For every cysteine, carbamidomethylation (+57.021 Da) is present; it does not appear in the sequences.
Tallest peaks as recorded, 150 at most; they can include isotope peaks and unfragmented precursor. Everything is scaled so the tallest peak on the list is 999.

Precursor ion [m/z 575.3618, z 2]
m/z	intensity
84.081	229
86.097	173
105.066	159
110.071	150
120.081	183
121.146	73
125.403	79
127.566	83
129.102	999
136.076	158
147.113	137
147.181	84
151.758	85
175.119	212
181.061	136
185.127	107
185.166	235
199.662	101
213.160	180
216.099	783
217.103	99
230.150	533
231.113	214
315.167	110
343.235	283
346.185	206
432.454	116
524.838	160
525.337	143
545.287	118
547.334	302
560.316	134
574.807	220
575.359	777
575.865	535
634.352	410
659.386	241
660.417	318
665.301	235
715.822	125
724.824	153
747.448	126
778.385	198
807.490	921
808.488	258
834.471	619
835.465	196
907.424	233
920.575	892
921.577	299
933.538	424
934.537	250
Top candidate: TKIFIRFPK (prob. 99%)
Monoisotopic mass: 1148.7070 Da; Precursor error: +1.8 ppm; Matched intensity: 50%; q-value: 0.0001; Protein's organism: Homo sapiens; Neutral mass: 1148.709 Da; Residues the ladder does not order: R6-P8
Explained peaks:
84.08,K-NH3 immonium
86.10,L/I immonium
120.08,F immonium
129.10,y_1-H2O
147.11,y_1
230.15,b_2
343.24,b_3
524.84,y_8²⁺
525.34,y_8²⁺+i
547.33,y_4
575.36,precursor²⁺
575.87,precursor²⁺+i
660.42,y_5
807.49,y_6
808.49,y_6+i
920.58,y_7
921.58,y_7+i

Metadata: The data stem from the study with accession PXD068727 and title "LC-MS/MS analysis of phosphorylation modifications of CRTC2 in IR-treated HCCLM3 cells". The sample material stems from Homo sapiens. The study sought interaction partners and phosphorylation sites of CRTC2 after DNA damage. Experimental condition: strain: HCCLM3; material: cells; treatment: ionizing irradiation; extract: CRTC2 pull-down, tryptic digest. Proteolysis: trypsin. Mass spectrometer Orbitrap Eclipse, fragmentation HCD.